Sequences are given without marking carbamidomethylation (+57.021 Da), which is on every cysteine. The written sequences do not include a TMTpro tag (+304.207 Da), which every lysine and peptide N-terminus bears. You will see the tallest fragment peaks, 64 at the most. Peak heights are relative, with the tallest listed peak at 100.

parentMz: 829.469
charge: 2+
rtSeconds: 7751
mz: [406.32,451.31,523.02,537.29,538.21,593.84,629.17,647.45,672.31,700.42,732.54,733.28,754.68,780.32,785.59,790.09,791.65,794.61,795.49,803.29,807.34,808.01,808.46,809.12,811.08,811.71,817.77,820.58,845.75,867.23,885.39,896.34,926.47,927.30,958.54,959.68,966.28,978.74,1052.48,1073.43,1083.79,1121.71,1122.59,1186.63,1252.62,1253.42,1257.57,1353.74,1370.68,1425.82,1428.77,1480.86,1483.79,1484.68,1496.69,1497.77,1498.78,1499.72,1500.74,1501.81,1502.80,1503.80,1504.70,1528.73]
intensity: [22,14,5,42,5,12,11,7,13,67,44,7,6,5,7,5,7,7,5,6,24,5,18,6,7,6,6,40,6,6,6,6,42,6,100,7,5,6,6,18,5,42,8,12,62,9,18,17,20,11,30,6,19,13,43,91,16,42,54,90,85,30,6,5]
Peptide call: TMYPEFLALLR [0.99]
Modifications: only the fixed ones
Elemental formula: C72[13C]7H125N15[15N]2O19S
Calculated monoisotopic mass: 1656.9234 Da
Share of listed intensity explained: 45%
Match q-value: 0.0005
Measured neutral mass: 1656.923 Da
Annotation:
406.32 b1
537.29 b2
538.21 b2 iso1
672.31 a3
700.42 b3
732.54 y6
820.58 prec-18^2+
926.47 b5
927.30 b5 iso1
958.54 y8
959.68 y8 iso1
1073.43 b6
1121.71 y9
1122.59 y9 iso1
1186.63 b7
1252.62 y10
1253.42 y10 iso1
1257.57 b8
1370.68 b9
1483.79 b10
1484.68 b10 iso1

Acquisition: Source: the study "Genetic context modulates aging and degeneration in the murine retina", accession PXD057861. The sample under study is from Mus musculus. Sample details: material: retina; mixed conditions: nine mouse strains at 4, 12 and 18 months, both sexes, plus pooled carrier channel. The digest was prepared with trypsin. For these measurements the instrument was Orbitrap Eclipse and fragmentation was done by CID. Low-resolution MS/MS; allow 0.5 m/z on fragment masses.